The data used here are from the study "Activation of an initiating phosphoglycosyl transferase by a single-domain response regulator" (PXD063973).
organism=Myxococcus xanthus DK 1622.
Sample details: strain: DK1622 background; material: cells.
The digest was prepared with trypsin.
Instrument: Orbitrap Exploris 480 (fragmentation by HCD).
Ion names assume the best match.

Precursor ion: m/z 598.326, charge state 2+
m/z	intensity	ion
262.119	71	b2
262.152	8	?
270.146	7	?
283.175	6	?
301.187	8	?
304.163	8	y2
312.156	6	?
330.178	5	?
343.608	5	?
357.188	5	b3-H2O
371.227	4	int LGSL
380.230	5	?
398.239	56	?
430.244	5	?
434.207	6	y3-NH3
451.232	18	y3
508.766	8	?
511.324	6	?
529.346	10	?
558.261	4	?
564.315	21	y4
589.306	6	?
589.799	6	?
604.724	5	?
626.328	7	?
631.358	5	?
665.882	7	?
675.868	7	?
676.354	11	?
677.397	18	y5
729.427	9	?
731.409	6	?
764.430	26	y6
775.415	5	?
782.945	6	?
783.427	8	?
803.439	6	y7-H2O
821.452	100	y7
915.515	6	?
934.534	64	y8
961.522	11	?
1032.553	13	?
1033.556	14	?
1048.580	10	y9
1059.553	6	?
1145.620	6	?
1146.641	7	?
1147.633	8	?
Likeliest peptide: FNLGSLLFER, 99%
Formula: C56H86N14O15
Calculated mass: 1194.6397 Da
Share of listed intensity explained: 54%
Observed mass: 1194.637 Da
Order taken from the database: E9-R10